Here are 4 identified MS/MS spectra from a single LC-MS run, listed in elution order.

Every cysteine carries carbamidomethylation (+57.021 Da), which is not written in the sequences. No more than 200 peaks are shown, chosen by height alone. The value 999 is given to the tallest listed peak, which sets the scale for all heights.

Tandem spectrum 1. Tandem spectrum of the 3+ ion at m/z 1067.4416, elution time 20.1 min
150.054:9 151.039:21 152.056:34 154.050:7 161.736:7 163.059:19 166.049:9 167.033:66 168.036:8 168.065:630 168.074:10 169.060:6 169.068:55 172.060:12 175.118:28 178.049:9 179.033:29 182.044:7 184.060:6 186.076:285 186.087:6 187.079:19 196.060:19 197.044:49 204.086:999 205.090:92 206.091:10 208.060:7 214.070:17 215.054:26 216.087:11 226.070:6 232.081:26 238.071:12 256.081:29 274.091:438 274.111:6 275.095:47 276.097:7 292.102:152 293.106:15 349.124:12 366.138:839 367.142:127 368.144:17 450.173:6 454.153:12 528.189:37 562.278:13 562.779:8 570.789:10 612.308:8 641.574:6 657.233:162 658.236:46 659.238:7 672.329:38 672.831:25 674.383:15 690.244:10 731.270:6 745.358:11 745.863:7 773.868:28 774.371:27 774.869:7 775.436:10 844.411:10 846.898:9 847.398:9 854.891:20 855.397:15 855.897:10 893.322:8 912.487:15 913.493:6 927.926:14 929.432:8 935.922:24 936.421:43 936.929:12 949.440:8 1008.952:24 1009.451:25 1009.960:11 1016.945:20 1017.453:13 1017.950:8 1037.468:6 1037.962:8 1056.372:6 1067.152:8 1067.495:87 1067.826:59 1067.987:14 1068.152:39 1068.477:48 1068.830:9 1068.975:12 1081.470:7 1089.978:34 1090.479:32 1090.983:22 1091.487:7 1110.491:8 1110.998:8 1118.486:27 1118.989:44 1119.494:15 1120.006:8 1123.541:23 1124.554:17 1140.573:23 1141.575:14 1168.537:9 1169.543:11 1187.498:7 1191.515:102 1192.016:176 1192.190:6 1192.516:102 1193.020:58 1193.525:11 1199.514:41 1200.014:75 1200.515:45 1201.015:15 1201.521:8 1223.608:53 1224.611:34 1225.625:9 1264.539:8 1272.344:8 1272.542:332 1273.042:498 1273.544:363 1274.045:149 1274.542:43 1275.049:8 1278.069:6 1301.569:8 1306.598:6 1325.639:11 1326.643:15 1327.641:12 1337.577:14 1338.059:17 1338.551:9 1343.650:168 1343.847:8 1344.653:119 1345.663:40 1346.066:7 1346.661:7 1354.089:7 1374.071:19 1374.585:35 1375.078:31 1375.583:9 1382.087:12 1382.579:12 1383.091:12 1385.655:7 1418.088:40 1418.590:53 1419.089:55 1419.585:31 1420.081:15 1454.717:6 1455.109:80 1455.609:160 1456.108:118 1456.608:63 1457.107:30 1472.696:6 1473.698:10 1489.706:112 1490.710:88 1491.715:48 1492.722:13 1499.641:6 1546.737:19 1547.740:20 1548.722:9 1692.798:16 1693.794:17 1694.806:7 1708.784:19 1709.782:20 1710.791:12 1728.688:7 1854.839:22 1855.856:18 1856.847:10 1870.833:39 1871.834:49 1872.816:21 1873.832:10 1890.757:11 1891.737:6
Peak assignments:
175.118,y1 +R
674.383,y6
775.436,y7 +T
912.487,y8 +H
349.124,b3-NH3
168.065,oxonium HexNAc-2H2O
186.076,oxonium HexNAc-H2O
204.086,oxonium HexNAc
274.091,oxonium NeuAc-H2O
292.102,oxonium NeuAc
366.138,oxonium HexHexNAc
528.189,oxonium Hex2HexNAc
570.789,Y0++
657.233,oxonium HexHexNAcNeuAc
672.329,Y1++
745.358,Y1+Fuc++
773.868,Y2++
854.891,Y3++
935.922,Y4++
1016.945,Y5++
1140.573,Y0
1343.650,Y1
1489.706,Y1+Fuc
1546.737,Y2
1692.798,Y2+Fuc
1708.784,Y3
1870.833,Y4
169.068,oxonium HexNAc-2H2O iso1
187.079,oxonium HexNAc-H2O iso1
205.090,oxonium HexNAc iso1
206.091,oxonium HexNAc iso2
275.095,oxonium NeuAc-H2O iso1
276.097,oxonium NeuAc-H2O iso2
293.106,oxonium NeuAc iso1
367.142,oxonium HexHexNAc iso1
368.144,oxonium HexHexNAc iso2
658.236,oxonium HexHexNAcNeuAc iso1
659.238,oxonium HexHexNAcNeuAc iso2
672.831,Y1++ iso1
745.863,Y1+Fuc++ iso1
774.371,Y2++ iso1
774.869,Y2++ iso2
855.397,Y3++ iso1
855.897,Y3++ iso2
913.493,y8 iso1
936.421,Y4++ iso1
936.929,Y4++ iso2
1017.453,Y5++ iso1
1017.950,Y5++ iso2
1141.575,Y0 iso1
1344.653,Y1 iso1
1345.663,Y1 iso2
1346.661,Y1 iso3
1490.710,Y1+Fuc iso1
1491.715,Y1+Fuc iso2
1492.722,Y1+Fuc iso3
1547.740,Y2 iso1
1693.794,Y2+Fuc iso1
1694.806,Y2+Fuc iso2
1709.782,Y3 iso1
1710.791,Y3 iso2
1871.834,Y4 iso1
Best match: NN(+2059.73)HTASILDR
P(correct): 0.90
Molecular formula: C125H206N22O74; Theoretical neutral mass: 3199.3033 Da; Backbone bonds with an ion: 4 of 9; Measured neutral mass: 3199.303 Da

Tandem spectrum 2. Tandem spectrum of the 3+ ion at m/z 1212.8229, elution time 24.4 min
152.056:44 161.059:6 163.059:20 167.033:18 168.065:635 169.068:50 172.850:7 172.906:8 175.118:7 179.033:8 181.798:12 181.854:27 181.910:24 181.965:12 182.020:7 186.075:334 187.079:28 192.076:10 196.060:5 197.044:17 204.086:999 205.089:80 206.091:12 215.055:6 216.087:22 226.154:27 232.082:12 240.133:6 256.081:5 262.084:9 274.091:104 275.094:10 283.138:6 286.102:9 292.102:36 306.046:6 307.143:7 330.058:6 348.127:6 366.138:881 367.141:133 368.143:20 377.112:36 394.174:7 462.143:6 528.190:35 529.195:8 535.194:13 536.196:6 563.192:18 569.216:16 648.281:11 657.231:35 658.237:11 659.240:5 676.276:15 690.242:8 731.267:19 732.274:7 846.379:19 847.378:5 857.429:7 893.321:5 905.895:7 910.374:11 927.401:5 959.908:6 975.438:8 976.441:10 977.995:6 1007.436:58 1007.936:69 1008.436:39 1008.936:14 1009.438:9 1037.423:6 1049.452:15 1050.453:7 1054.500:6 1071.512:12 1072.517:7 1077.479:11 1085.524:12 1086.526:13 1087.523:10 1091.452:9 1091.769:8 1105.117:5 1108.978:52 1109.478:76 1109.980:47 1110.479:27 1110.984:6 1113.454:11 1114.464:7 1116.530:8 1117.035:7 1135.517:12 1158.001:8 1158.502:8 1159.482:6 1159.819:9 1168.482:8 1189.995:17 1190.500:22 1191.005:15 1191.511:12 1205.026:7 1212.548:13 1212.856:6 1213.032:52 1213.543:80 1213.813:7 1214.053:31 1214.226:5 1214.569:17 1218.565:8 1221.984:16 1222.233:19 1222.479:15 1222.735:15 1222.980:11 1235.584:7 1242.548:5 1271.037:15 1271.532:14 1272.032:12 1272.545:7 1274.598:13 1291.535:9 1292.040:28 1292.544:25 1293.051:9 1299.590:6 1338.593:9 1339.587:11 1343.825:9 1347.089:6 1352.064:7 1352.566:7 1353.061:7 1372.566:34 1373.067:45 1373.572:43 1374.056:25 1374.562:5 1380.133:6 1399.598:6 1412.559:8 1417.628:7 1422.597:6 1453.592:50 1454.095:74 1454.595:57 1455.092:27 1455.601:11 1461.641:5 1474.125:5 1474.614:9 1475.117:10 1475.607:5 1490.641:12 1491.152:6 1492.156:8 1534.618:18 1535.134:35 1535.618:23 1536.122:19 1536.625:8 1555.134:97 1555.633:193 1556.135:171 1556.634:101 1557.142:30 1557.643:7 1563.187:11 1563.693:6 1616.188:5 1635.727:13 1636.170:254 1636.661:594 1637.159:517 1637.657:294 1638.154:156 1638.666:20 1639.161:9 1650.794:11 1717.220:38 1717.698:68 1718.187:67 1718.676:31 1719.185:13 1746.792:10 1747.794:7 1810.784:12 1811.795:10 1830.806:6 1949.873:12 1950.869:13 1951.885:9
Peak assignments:
910.374,y8
1135.517,y10 +PK
377.112,b3 +TCD
563.192,b4 +W
676.276,b5 +L
846.379,y8-CH4SO
535.194,a4
648.281,a5
168.065,oxonium HexNAc-2H2O
186.075,oxonium HexNAc-H2O
204.086,oxonium HexNAc
366.138,oxonium HexHexNAc
528.190,oxonium Hex2HexNAc
1007.436,Y1++
1108.978,Y2++
1189.995,Y3++
1271.037,Y4++
1810.784,Y0
226.154,internal PK
262.084,internal NM(+15.99)
462.143,internal CDW
169.068,oxonium HexNAc-2H2O iso1
187.079,oxonium HexNAc-H2O iso1
205.089,oxonium HexNAc iso1
206.091,oxonium HexNAc iso2
367.141,oxonium HexHexNAc iso1
368.143,oxonium HexHexNAc iso2
529.195,oxonium Hex2HexNAc iso1
536.196,a4 iso1
847.378,y8-CH4SO iso1
1007.936,Y1++ iso1
1008.436,Y1++ iso2
1008.936,Y1++ iso3
1109.478,Y2++ iso1
1109.980,Y2++ iso2
1110.479,Y2++ iso3
1190.500,Y3++ iso1
1191.005,Y3++ iso2
1191.511,Y3++ iso3
1271.532,Y4++ iso1
1272.032,Y4++ iso2
1811.795,Y0 iso1
Best match: TCDWLPKPNM(+15.99)SASCK, glycosylated (about 1826 Da of glycan, composition uncertain)
P(correct): 0.90
Measured neutral mass: 3635.447 Da

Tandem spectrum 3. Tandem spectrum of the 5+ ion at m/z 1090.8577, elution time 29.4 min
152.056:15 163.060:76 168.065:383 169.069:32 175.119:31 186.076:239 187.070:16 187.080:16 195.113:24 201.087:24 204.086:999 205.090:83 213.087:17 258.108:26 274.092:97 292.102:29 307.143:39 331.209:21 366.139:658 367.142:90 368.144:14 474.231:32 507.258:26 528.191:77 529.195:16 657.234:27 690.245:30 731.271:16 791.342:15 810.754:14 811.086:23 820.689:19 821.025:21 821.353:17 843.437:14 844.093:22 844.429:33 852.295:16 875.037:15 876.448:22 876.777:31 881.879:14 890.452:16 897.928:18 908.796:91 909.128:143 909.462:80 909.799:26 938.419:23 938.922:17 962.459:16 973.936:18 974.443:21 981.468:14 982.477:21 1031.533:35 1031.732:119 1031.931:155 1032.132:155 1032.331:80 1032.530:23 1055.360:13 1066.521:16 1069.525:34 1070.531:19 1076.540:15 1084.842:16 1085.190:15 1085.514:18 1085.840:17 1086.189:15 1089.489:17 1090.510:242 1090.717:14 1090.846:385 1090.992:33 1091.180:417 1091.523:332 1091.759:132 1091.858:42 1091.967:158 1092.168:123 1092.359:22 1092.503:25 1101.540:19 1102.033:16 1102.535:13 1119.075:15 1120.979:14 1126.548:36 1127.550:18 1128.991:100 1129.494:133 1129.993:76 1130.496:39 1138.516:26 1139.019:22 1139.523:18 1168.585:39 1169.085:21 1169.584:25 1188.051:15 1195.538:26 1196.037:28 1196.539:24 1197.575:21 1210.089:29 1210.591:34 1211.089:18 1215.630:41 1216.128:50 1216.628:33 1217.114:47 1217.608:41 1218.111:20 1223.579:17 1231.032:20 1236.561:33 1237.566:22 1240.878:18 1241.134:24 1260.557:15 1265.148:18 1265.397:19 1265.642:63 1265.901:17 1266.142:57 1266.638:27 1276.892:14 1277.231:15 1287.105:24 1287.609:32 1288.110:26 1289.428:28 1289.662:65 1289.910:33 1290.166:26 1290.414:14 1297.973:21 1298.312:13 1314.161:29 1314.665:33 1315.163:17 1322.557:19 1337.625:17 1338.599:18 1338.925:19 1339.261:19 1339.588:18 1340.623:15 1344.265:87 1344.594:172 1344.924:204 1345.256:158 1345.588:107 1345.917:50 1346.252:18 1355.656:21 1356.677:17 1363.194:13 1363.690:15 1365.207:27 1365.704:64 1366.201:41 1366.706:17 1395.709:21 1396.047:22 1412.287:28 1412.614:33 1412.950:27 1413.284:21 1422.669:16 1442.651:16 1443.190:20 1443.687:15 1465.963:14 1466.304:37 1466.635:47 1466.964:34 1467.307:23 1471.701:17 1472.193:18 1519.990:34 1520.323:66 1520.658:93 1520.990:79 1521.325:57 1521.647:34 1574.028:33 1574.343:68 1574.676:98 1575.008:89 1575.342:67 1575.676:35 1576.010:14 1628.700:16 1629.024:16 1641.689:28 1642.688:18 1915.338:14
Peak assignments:
307.143,y2 +CK
507.258,y4 +TV
881.879,b15++
938.419,b16++ +L
973.936,b17++ +A
1138.516,b20++ +TEV
1195.538,b21++ +N
791.342,b14-H2O++
168.065,oxonium HexNAc-2H2O
186.076,oxonium HexNAc-H2O
204.086,oxonium HexNAc
366.139,oxonium HexHexNAc
528.191,oxonium Hex2HexNAc
1344.265,Y1+++
1465.963,Y3+++
1519.990,Y4+++
187.070,internal AD
169.069,oxonium HexNAc-2H2O iso1
187.080,oxonium HexNAc-H2O iso1
205.090,oxonium HexNAc iso1
367.142,oxonium HexHexNAc iso1
368.144,oxonium HexHexNAc iso2
529.195,oxonium Hex2HexNAc iso1
938.922,b16++ iso1
974.443,b17++ iso1
1139.019,b20++ iso1
1139.523,b20++ iso2
1196.037,b21++ iso1
1196.539,b21++ iso2
1344.594,Y1+++ iso1
1344.924,Y1+++ iso2
1345.256,Y1+++ iso3
1466.304,Y3+++ iso1
1466.635,Y3+++ iso2
1466.964,Y3+++ iso3
1520.323,Y4+++ iso1
1520.658,Y4+++ iso2
1520.990,Y4+++ iso3
Best match: CSQKPVTHCVEDGTYLATEVNPADTCCNITVCK carrying about 1623 Da of N-glycan of unsettled composition
P(correct): 0.90
Measured neutral mass: 5449.252 Da

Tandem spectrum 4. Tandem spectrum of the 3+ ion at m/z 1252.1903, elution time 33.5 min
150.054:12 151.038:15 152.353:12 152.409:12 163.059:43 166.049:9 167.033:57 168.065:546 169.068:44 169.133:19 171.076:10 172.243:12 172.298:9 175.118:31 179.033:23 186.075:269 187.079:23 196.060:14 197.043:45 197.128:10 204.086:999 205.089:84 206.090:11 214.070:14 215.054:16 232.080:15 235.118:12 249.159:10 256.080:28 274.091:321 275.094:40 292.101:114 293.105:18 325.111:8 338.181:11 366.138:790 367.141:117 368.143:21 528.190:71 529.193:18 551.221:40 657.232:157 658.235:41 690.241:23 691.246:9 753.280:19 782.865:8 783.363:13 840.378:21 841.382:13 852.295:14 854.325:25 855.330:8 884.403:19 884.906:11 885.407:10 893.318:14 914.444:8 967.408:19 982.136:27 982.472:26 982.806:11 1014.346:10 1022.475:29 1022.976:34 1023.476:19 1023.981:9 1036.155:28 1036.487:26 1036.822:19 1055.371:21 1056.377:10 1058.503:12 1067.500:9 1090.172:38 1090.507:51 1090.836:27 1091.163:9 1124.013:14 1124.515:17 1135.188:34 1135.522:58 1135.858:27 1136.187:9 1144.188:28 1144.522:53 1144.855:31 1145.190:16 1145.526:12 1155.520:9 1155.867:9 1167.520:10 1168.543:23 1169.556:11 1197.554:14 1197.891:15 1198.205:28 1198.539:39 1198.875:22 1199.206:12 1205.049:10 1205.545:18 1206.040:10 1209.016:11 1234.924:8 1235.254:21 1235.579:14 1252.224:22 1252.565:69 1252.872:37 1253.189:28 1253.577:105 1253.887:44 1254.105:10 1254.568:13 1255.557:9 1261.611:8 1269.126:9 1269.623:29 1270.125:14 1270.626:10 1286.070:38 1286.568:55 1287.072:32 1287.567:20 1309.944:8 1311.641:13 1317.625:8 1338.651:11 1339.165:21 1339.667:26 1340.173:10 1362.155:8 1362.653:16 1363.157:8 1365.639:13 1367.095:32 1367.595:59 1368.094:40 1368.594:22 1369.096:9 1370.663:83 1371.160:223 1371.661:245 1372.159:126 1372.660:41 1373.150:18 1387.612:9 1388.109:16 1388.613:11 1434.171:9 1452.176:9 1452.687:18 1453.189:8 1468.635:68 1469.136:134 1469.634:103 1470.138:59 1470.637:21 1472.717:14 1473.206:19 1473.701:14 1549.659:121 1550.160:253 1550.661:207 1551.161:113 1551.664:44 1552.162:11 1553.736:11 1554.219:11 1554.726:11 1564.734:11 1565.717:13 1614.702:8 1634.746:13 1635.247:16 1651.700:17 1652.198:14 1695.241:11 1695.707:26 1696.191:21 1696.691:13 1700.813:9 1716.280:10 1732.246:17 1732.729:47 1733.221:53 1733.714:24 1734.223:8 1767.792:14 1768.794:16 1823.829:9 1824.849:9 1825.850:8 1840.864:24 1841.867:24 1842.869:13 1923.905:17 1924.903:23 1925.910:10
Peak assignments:
175.118,y1 +R
551.221,y4 +CSE
753.280,y6 +SD
854.325,y7 +T
967.408,y8 +L
168.065,oxonium HexNAc-2H2O
186.075,oxonium HexNAc-H2O
204.086,oxonium HexNAc
274.091,oxonium NeuAc-H2O
292.101,oxonium NeuAc
366.138,oxonium HexHexNAc
528.190,oxonium Hex2HexNAc
657.232,oxonium HexHexNAcNeuAc
1022.475,Y1++
1124.013,Y2++
1286.070,Y4++
1367.095,Y5++
1840.864,Y0
169.133,internal PV-CO
197.128,internal PV
169.068,oxonium HexNAc-2H2O iso1
187.079,oxonium HexNAc-H2O iso1
205.089,oxonium HexNAc iso1
206.090,oxonium HexNAc iso2
275.094,oxonium NeuAc-H2O iso1
293.105,oxonium NeuAc iso1
367.141,oxonium HexHexNAc iso1
368.143,oxonium HexHexNAc iso2
529.193,oxonium Hex2HexNAc iso1
658.235,oxonium HexHexNAcNeuAc iso1
855.330,y7 iso1
1022.976,Y1++ iso1
1023.476,Y1++ iso2
1023.981,Y1++ iso3
1124.515,Y2++ iso1
1286.568,Y4++ iso1
1287.072,Y4++ iso2
1287.567,Y4++ iso3
1367.595,Y5++ iso1
1368.094,Y5++ iso2
1368.594,Y5++ iso3
1841.867,Y0 iso1
1842.869,Y0 iso2
Best match: YLPVN(+1913.68)SSLLTSDCSER
P(correct): 0.90
Molecular formula: C150H244N26O82S; Theoretical neutral mass: 3753.5443 Da; Backbone bonds with an ion: 5 of 15; Measured neutral mass: 3753.549 Da

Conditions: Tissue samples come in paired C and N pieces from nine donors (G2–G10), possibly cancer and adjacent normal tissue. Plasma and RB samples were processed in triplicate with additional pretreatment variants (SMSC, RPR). Proteolytic enzyme: trypsin. The fragmentation method was HCD.